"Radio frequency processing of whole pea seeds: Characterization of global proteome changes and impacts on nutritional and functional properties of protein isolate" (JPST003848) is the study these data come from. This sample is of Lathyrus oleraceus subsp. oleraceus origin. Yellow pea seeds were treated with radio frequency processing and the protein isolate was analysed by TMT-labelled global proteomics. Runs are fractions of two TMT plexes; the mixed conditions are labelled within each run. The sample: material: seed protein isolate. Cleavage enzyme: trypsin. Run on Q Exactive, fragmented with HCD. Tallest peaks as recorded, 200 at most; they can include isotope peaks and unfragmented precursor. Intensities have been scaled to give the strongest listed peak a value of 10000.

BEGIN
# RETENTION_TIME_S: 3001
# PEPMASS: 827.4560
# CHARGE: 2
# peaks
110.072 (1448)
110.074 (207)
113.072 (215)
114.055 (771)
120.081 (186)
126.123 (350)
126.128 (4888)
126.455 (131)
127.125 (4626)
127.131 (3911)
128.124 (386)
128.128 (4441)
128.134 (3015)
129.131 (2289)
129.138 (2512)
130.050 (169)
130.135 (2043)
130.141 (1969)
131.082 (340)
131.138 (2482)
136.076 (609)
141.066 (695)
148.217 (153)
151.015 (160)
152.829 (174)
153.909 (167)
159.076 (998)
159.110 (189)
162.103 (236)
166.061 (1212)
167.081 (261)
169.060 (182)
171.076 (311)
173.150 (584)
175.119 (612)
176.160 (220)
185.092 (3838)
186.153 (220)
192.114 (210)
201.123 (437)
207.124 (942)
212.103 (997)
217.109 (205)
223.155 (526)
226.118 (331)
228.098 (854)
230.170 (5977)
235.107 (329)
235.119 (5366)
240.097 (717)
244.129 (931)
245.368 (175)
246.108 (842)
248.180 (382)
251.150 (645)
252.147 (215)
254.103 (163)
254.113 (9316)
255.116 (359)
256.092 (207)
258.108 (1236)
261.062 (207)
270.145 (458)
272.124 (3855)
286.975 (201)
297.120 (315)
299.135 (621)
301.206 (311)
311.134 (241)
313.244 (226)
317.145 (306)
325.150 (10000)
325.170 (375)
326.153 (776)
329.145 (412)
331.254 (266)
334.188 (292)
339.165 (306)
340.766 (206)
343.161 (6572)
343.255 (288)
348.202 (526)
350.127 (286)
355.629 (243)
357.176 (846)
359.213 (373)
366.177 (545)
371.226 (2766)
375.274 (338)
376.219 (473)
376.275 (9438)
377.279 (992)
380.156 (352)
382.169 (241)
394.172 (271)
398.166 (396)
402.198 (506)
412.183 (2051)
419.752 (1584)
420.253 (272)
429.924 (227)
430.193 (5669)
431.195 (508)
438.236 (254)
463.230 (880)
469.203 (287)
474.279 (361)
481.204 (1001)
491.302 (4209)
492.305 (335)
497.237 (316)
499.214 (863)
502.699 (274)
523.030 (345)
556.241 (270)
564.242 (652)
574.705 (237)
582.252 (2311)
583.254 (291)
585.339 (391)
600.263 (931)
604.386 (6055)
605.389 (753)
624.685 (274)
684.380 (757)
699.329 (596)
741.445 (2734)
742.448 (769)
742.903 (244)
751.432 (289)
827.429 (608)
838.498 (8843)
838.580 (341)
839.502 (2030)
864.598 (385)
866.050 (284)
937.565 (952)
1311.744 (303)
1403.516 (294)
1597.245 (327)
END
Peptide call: (ac)-AASASSTVVPHLDK(tmt)
Estimated probability: 99%
Runners-up: none
Precursor mass error: +2.3 ppm | Explained intensity: 80% | Cleavages seen: 11 of 13 | Source protein: phosphoglucomutase (alpha-D-glucose-1,6-bisphosphate-dependent) (KIW84_064953, A0A9D4WFG3) | Location: 2-15 | Organism: Pisum sativum | Precursor neutral mass: 1652.897 Da | Residues the ladder does not order: S6-V8
Matched peaks: 325.150 b4-H2O; 376.275 y1; 254.113 b3-H2O; 838.498 y5; 343.161 b4; 604.386 y3; 230.170 cleaved tag; 430.193 b5; 235.119 internal PH; 126.128 reporter; 127.125 reporter; 128.128 reporter; 491.302 y2; 127.131 reporter; 272.124 b3; 185.092 b2; 128.134 reporter; 741.445 y4; 129.138 reporter; 131.138 reporter; 129.131 reporter; 412.183 b5-H2O; 130.135 reporter; 839.502 y5 M+1; 130.141 reporter; 110.072 imm H; 159.076 internal AS; 377.279 y1 M+1; 937.565 y6; 207.124 internal PH-CO; 244.129 a3; 600.263 b7-H2O; 463.230 internal PHLD; 499.214 b6-H2O; 228.098 internal SAS-H2O; 246.108 internal SAS; 326.153 b4-H2O M+1; 114.055 b1; 742.448 y4 M+1; 605.389 y3 M+1; 141.066 internal AS-H2O; 251.150 internal HL; 699.329 b8-H2O; 366.177 internal HLD; 348.202 internal PHL; 223.155 internal HL-CO; 431.195 b5 M+1; 402.198 a5; 201.123 internal TV; 128.124 reporter; 474.279 y2-NH3; 255.116 b3-H2O M+1; 126.123 reporter; 131.082 internal AS-CO; 492.305 y2 M+1; 317.145 internal ASAS; 1311.744 y10; 334.188 internal VPH; 167.081 b2-H2O